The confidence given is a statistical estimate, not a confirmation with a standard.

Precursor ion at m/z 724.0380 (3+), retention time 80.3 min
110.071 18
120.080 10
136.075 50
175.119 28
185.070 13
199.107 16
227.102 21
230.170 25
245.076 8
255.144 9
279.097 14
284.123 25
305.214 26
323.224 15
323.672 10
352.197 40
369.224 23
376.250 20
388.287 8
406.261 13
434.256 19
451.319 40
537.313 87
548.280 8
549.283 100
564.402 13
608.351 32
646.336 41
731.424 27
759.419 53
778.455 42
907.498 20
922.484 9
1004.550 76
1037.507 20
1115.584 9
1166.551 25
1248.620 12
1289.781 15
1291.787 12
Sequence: (tmtpro)-EDPIYDEPEGLAPAPPR
Est. probability: 99%
Alternative assignments: none found
Mods: a TMTpro tag on the N-terminus
Monoisotopic mass: 2169.0915 Da
Mass error: +0.3 ppm
Cleavages seen: 13 of 16
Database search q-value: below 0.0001
From protein: Docking protein 1 (Dok1, P97465)
Location: 357-373
Neutral mass: 2169.092 Da
Stretches of unproven order: G10-L11, P13-A14
What each peak is:
  175.12 y1
  369.22 y3
  537.31 y5
  608.35 y6
  778.46 y8
  907.50 y9
  1004.55 y10
  1248.62 y12
  434.26 b1
  549.28 b2
  646.34 b3
  759.42 b4
  922.48 b5
  1037.51 b6
  1166.55 b7
  255.14 y2-NH3
  352.20 y3-NH3
  1115.58 y11-H2O
  406.26 a1
  731.42 a4
  199.11 int EP-CO
  227.10 int EP
  245.08 int DE
  279.10 int YD
  284.12 int PEG
  136.08 Imm-Y
  305.21 whole tag

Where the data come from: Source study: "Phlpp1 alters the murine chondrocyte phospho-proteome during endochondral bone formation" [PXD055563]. The sample was sourced from Mus musculus. Sample conditions: material: chondrocytes; extract: total protein (unenriched); fraction: 05. Digestion protease: trypsin. Instrument | Orbitrap Fusion Lumos.